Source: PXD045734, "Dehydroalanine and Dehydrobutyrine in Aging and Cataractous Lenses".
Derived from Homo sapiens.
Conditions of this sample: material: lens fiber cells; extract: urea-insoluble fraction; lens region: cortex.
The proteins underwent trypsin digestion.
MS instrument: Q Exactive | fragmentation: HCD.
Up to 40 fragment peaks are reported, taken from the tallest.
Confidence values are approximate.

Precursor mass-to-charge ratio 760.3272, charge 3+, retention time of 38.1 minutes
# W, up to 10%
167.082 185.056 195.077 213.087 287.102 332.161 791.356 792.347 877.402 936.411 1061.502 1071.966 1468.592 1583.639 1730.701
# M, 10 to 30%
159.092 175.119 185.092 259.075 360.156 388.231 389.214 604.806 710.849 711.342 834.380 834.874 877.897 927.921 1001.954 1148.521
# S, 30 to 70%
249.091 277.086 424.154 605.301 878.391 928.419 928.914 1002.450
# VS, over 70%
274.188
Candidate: M(ox)EFTSSC(cam)PNVSERSFDN(deam)VR
Estimated probability: 65%
Next best: M(ox)EFTSSC(cam)PN(deam)VSERSFDNVR [30%]
Localization is not certain.
From protein: Beta-crystallin A3 (CRYBA1, P05813)
Species: Homo sapiens
Observed mass: 2277.960 Da
Fragment ions (best match): y1 (175.119), y2 (274.188), y3 (389.214), y10²⁺ (605.301), y12²⁺ (710.849), y14²⁺ (834.380), y15²⁺ (877.897), y16²⁺ (928.419), y17²⁺ (1001.954), b2 (277.086), b3 (424.154), b2-CH4SO (213.087), b2-H2O (259.075), b3-CH4SO (360.156), a2 (249.091), y14²⁺ 13C (834.874), y15²⁺ 13C (878.391), y16²⁺ 13C (928.914), y17²⁺ 13C (1002.450)